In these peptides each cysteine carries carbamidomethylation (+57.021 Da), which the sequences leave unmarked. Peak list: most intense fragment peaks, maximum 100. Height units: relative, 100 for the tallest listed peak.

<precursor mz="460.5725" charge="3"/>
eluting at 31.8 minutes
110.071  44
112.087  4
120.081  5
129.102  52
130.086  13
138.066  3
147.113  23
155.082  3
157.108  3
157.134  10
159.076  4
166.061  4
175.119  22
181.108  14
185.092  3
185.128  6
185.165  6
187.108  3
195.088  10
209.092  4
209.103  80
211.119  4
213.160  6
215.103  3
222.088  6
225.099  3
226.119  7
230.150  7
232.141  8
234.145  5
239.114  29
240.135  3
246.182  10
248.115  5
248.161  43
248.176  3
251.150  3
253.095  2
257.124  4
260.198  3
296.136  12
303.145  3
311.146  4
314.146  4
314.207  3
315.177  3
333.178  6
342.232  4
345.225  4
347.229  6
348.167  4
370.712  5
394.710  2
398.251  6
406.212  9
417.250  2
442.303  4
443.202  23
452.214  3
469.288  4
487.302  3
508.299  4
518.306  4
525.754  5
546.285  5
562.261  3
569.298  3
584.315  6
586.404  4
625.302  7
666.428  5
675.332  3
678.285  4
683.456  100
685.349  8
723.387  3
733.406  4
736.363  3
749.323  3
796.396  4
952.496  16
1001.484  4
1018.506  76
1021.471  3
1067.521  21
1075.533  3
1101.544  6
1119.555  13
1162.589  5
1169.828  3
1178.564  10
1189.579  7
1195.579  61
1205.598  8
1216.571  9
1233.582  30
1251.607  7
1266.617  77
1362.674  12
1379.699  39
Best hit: unidentified

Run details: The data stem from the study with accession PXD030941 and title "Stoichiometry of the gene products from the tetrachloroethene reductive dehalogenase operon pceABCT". The enzyme used for digestion was trypsin. The experiment used Orbitrap Exploris 480 as its mass spectrometer.